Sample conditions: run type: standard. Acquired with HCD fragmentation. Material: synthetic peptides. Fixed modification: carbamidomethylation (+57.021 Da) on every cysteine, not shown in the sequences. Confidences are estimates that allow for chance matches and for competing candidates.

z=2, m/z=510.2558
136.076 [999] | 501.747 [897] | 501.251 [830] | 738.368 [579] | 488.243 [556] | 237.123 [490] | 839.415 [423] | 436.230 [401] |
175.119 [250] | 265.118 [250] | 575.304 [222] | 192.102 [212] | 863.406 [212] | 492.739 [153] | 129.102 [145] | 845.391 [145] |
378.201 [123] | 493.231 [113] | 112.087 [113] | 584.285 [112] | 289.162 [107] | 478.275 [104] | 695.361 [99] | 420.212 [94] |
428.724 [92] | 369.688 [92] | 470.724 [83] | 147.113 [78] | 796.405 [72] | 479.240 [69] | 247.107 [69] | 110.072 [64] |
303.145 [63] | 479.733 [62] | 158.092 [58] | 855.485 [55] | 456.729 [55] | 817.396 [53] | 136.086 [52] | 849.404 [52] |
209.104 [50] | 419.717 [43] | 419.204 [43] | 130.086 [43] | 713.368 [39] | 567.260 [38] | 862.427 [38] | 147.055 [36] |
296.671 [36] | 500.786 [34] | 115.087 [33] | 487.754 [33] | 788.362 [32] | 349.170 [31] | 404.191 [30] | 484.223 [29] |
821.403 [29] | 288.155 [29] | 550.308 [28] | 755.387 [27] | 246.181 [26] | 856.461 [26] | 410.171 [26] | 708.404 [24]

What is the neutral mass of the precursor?
(m/z − 1.00728) × 2 = 1018.497 Da.

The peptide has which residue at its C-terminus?
R = arginine.

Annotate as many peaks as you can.
136.08: Imm-Y, 501.75: precursor-NH3++, 501.25: precursor-H2O++, 738.37: y6-NH3, 237.12: a2, 839.42: y7-NH3, 436.23: y4, 175.12: y1, 265.12: b2, 575.30: y5-NH3, 845.39: b7, 378.20: y6++, 112.09: Imm-R-NH3, 584.29: b4, 289.16: y3, 420.21: y7-NH3++, 428.72: y7++, 369.69: y6-NH3++, 247.11: b2-H2O, 158.09: y1-NH3, 817.40: a7, 419.72: y7-H2O++, 419.20: y4-NH3, 567.26: b4-NH3, 296.67: y5++, 288.16: y5-NH3++, 755.39: y6, 410.17: b3-H2O

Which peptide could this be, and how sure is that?
  YTYRFGGR | 0.99

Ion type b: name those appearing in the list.
b2, b4 and b7.

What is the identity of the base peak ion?
You are looking at Imm-Y at m/z 136.076, which corresponds to the immonium ion of tyrosine.